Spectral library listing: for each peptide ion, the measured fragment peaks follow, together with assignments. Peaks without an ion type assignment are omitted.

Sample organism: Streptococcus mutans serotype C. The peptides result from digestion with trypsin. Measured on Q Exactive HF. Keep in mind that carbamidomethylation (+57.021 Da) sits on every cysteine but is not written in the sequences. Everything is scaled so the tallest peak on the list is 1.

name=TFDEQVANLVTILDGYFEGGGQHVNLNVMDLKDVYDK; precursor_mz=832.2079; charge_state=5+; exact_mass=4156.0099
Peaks
[336.1186,0.625] <internal DGY>; [364.1500,0.171] <b3>; [524.2690,0.388] <y4>;
[563.7783,0.173] <y9 2+>; [639.2976,0.542] <y5>; [702.3079,0.190] <b6-H2O>;
[720.3165,0.563] <b6>; [767.3910,0.231] <y6>; [791.3536,0.183] <b7>;
[793.3911,0.202] <y21 3+>; [880.4728,0.473] <y7>; [888.3655,0.157] <b8-NH3>;
[893.4319,0.154] <y15-NH3 2+>; [905.4034,0.917] <b8>; [990.4885,0.221] <a9>;
[995.5043,0.493] <y8>; [1001.4524,0.236] <b9-NH3>; [1018.4855,1.000] <b9>;
[1051.5155,0.821] <y19 2+>; [1107.5348,0.169] <y20-NH3 2+>; [1116.0428,0.192] <y20 2+>;
[1126.5303,0.685] <y9>; [1189.5651,0.522] <y21 2+>; [1200.5753,0.259] <b11-H2O>;
[1201.5782,0.473] <b11-NH3>; [1218.5959,0.219] <b11>; [1299.6147,0.217] <y23 2+>;
[1339.6481,0.166] <y11>; [1413.6627,0.168] <y25 2+>; [1566.7847,0.219] <y13>
ID confidence: secure, 99%

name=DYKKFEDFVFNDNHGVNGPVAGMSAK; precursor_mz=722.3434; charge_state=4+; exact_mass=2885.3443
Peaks
[201.1228,0.081] <y2-NH3>; [218.1494,0.132] <y2>; [251.1022,1.000] <a2>;
[292.1652,0.391] <internal YK>; [305.1815,0.412] <y3>; [392.1458,0.084] <internal FED>;
[436.2174,0.116] <y4>; [493.2440,0.472] <y5>; [518.2643,0.150] <b4-NH3>;
[523.2492,0.147] <y16 3+>; [564.2793,0.800] <y6>; [661.3164,0.090] <y14-NH3 2+>;
[663.3490,0.292] <y7>; [760.3975,0.260] <y8>; [784.3644,0.348] <y16 2+>;
[811.3965,0.112] <b6>; [817.4229,0.246] <y9>; [857.8940,0.357] <y17 2+>;
[858.3950,0.498] <y17 2+ 13C>; [908.4183,0.133] <b7-H2O>; [926.4211,0.135] <b7>;
[931.4593,0.391] <y10>; [1055.4757,0.126] <b8-H2O>; [1073.4847,0.281] <b8>;
[1087.5538,0.406] <y12>
ID confidence: secure, 99%